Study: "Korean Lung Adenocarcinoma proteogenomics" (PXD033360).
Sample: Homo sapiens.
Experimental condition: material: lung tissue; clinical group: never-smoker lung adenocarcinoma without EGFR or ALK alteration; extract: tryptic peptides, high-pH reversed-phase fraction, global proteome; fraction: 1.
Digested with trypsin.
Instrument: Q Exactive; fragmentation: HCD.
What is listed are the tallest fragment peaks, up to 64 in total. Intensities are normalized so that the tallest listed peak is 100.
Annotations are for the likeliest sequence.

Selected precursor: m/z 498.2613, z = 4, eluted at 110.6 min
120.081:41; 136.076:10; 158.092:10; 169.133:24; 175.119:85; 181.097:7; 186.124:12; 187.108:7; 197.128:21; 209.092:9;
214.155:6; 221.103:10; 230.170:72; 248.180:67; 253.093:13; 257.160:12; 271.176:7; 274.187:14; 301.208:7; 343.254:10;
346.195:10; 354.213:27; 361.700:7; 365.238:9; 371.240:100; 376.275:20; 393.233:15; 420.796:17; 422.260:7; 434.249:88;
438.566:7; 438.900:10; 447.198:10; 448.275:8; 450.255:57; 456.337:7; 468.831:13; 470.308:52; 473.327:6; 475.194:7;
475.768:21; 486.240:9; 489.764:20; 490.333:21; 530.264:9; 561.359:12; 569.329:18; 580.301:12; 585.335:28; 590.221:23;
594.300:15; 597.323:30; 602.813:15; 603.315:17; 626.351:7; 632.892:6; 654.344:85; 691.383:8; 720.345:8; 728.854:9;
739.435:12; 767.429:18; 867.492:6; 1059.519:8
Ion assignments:
ion	m/z
imm. F	120.081
imm. Y	136.076
y1-NH3	158.092
int. VP-CO	169.133
y1	175.119
y3++	186.124
int. VP	197.128
intact tag	230.170
int. HD	253.093
y2-NH3	257.160
y2	274.187
y3-NH3	354.213
y6++	361.700
a1	365.238
y3	371.240
b1	393.233
a2	422.260
b2	450.255
y4	470.308
int. LM[+15.9949]QP	486.240
y9-NH3++	530.264
a3	569.329
y5	585.335
b3	597.323
a4	626.351
b4	654.344
a5	739.435
b5	767.429
y9-NH3	1059.519
Proposed sequence: [+229.1629]-YGFGLM[+15.9949]QPEHDVPVR
Est. probability: 90%
Chemical formula: C87[13C]4H137N22[15N]O25S
Calculated mass: 1988.9981 Da
Error: +9.0 ppm
Taxon: Homo sapiens